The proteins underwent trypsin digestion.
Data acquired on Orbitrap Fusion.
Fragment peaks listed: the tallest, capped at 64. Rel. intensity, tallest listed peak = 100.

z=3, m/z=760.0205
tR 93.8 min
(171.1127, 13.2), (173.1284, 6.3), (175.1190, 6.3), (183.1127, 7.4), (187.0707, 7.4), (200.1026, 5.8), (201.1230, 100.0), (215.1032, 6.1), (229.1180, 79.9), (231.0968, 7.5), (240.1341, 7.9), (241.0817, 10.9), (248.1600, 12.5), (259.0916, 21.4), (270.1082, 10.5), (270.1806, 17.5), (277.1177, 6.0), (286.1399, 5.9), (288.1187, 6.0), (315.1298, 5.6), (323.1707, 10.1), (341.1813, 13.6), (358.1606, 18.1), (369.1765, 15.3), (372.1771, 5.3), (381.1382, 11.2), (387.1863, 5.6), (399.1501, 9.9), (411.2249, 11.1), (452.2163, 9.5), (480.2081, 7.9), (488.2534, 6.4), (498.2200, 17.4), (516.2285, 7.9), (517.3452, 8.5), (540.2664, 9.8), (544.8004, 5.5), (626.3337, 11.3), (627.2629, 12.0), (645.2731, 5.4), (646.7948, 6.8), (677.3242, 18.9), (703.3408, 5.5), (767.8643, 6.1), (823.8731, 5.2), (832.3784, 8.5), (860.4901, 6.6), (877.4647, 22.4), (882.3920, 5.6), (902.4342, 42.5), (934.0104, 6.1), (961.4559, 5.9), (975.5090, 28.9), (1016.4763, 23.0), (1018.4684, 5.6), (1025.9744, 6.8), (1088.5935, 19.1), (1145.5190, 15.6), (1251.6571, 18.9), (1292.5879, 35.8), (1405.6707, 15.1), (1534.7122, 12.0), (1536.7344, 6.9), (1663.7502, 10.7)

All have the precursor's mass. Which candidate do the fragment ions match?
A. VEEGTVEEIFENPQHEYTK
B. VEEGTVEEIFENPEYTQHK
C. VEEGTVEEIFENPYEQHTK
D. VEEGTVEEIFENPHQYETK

VEEGTVEEIFENPQHEYTK, option A. Counting the matched b and y ions gives 18 for A, 14 for B, 15 for C and 16 for D.

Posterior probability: 99%
Ion assignments:
187.0707: int. EG
201.1230: a_2
229.1180: b_2
231.0968: int. EE-CO
241.0817: int. EE-H2O
248.1600: y_2
259.0916: int. EE
270.1082: int. EGT-H2O
277.1177: int. FE
288.1187: int. EGT
358.1606: b_3
372.1771: int. EEI
387.1863: int. EGTV
411.2249: y_3
498.2200: b_5-H2O
516.2285: b_5
540.2664: y_4
646.7948: y_10^2+
677.3242: y_5
703.3408: y_11^2+
767.8643: y_12^2+
823.8731: y_13-NH3^2+
832.3784: y_13^2+
902.4342: y_7
1016.4763: y_8
1145.5190: y_9
1292.5879: y_10
1405.6707: y_11
1534.7122: y_12
1663.7502: y_13